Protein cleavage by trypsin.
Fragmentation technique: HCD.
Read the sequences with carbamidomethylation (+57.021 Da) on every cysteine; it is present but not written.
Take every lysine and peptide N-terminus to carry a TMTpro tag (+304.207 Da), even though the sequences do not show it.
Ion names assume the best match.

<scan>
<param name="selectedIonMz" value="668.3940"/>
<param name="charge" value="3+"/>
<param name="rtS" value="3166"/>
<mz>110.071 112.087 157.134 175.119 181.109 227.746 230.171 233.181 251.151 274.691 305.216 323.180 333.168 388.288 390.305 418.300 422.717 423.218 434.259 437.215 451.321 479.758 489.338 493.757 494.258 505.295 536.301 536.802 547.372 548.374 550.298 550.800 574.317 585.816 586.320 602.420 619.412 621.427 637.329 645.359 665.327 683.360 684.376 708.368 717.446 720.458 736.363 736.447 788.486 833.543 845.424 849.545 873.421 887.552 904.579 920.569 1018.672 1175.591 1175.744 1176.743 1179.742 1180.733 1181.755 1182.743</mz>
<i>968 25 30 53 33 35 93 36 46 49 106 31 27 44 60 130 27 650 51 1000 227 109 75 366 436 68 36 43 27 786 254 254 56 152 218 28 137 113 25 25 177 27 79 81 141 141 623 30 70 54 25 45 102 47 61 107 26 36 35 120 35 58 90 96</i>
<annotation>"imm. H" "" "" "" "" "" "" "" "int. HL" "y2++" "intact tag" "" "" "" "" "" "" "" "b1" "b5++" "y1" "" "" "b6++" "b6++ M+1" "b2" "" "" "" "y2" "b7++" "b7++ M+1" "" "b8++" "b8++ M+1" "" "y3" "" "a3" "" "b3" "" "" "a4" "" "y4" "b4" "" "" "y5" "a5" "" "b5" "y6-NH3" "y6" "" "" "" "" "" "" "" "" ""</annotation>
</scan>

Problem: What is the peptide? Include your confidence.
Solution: EACAHLLAITAPK (prob. 0.99)